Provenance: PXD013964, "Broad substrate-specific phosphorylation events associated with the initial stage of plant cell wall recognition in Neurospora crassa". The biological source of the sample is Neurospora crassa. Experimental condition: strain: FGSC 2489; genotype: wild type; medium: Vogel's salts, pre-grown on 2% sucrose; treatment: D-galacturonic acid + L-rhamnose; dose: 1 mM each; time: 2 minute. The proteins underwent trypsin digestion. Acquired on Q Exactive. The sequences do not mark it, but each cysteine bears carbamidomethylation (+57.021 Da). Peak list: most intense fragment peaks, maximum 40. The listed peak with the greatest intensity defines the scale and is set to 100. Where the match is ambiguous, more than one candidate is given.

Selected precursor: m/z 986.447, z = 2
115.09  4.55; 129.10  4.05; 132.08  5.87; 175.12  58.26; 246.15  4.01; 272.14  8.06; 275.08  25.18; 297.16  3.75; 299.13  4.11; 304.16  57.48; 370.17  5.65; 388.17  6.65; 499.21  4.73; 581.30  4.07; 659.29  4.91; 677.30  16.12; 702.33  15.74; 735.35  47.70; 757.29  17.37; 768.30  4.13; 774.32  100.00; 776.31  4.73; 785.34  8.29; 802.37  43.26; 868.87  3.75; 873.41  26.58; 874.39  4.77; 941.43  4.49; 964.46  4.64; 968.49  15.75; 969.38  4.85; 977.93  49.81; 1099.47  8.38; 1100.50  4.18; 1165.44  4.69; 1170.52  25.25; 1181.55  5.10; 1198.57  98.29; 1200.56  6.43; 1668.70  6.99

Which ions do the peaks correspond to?
| m/z | ion |
|---|---|
| 774.32 | b6 |
| 1198.57 | y11 |
| 175.12 | y1 |
| 304.16 | y2 |
| 977.93 | parent-NH3²⁺ |
| 735.35 | y13²⁺ |
| 802.37 | y7 |
| 873.41 | y8 |
| 1170.52 | b10 |
| 275.08 | b2 |
| 757.29 | b6-NH3 |
| 968.49 | y9-H2O |
| 1099.47 | b9 |
| 785.34 | y7-NH3 |
| 272.14 | internal-DR |
| 388.17 | b3 |
| 370.17 | internal-APSN |
| 1181.55 | y11-NH3 |
| 659.29 | b5 |
| 969.38 | b8-NH3 |
| 499.21 | internal-PSNAE |
| 299.13 | internal-PSN |
| 581.30 | internal-PDIAPS |

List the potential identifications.
NCLDRDPDIAPSNAEER
P(correct): 99%
Alternatives: none